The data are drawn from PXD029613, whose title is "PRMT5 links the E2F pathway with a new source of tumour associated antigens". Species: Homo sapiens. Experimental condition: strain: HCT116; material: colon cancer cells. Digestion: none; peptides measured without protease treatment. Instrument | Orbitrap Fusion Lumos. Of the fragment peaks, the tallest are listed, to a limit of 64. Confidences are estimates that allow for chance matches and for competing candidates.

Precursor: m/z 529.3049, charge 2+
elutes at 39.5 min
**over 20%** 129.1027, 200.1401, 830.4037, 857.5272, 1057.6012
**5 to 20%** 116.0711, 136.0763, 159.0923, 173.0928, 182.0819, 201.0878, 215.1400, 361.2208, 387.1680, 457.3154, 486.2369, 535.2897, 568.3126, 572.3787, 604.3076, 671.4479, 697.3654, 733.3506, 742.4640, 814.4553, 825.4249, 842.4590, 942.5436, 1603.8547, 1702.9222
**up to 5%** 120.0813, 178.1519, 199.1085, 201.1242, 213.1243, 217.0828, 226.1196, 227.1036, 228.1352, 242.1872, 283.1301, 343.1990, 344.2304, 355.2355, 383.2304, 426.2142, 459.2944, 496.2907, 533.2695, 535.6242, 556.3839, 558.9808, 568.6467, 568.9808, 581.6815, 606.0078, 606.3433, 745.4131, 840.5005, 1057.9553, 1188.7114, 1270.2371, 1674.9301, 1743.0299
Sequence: AEWVIKSKP
Certainty: secure, 99%
Modified residues: none; Calculated monoisotopic mass: 1056.5968 Da; Precursor mass error: -1.4 ppm; Explained intensity: 34%; Bonds covered: 6 of 8; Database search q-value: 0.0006; Protein's organism: Homo sapiens; Order taken from the database: A1-E2, K6-S7
Assignments: y1 (116.07) | Imm-W (159.09) | a2 (173.09) | b2 (201.09) | int KSK (344.23) | b3 (387.17) | int IKSK (457.32) | y4 (459.29) | b4 (486.24) | y5 (572.38) | y6 (671.45) | b7 (814.46) | y7-NH3 (840.50) | y7 (857.53) | b8 (942.54) | precursor (1057.60)